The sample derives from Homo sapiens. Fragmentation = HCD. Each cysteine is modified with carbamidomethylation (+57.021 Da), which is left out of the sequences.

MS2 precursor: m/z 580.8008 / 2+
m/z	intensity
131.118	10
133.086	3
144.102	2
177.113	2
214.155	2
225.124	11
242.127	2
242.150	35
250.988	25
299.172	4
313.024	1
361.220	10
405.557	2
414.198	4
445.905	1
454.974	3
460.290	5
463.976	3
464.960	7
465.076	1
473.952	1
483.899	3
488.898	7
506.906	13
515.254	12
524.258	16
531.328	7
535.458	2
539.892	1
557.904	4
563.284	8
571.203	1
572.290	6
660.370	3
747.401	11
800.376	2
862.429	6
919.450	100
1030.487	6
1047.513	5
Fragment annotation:
361.220 → y3 +SVR
460.290 → y4 +V
531.328 → y5 +A
660.370 → y6 +E
747.401 → y7 +S
862.429 → y8 +D
919.450 → y9 +G
1047.513 → y10 +Q
524.258 → y10++
242.150 → b2 +IQ
299.172 → b3 +G
414.198 → b4 +D
800.376 → b8
1030.487 → y10-NH3
515.254 → y10-H2O++
225.124 → b2-NH3
214.155 → a2
572.290 → parent-NH3++
Possible sequences:
* IQGDSEAVSVR: 99%
Mods: none
Monoisotopic mass: 1159.5833 Da
Mass error: +3.2 ppm
Matched intensity: 70%
From protein: cAMP-dependent protein kinase inhibitor gamma (PKIG, Q9Y2B9)
Observed mass: 1159.587 Da